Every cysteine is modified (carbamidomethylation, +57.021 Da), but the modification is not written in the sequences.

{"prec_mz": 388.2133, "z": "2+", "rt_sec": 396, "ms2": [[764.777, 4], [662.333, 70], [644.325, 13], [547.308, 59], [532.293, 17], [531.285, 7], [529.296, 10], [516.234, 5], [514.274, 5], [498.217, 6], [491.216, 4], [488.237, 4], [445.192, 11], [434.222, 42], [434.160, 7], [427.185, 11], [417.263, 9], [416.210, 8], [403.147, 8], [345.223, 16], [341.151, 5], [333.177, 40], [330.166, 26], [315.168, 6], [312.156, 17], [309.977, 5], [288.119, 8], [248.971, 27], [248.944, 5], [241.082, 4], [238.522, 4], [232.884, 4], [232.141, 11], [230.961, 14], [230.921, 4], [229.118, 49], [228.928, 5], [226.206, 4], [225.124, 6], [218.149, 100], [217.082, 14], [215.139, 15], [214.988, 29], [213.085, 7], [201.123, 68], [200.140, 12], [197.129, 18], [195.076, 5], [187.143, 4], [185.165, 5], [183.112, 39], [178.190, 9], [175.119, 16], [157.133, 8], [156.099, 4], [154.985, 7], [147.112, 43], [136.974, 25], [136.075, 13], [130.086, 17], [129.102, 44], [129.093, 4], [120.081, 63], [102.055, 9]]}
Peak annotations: y1 147.112; y2 218.149; y3 333.177; y4 434.222; y5 547.308; y6 662.333; b2 229.118; y1-H2O 129.102; y1-NH3 130.086; y2-H2O 200.140; y3-H2O 315.168; y4-H2O 416.210; y5-H2O 529.296; y6-H2O 644.325; a2 201.123; internal-LT-CO 187.143; internal-LT-H2O 197.129; internal-LT 215.139; internal-TD 217.082; internal-TDA 288.119; internal-DLT-H2O 312.156; internal-DLT 330.166; internal-DLTD 445.192
Best hit: LDLTDAK
Est. probability: 99%
PTMs: none | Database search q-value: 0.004

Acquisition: Deep-scale proteomes of cell line models used in SARS-CoV-2 research (Calu-3, Caco-2, ACE2-transfected A549, Vero E6) and proteome changes upon viral infection of Vero E6 cells, reanalysed here. Enzyme: trypsin. MS/MS acquired on Orbitrap Fusion Lumos.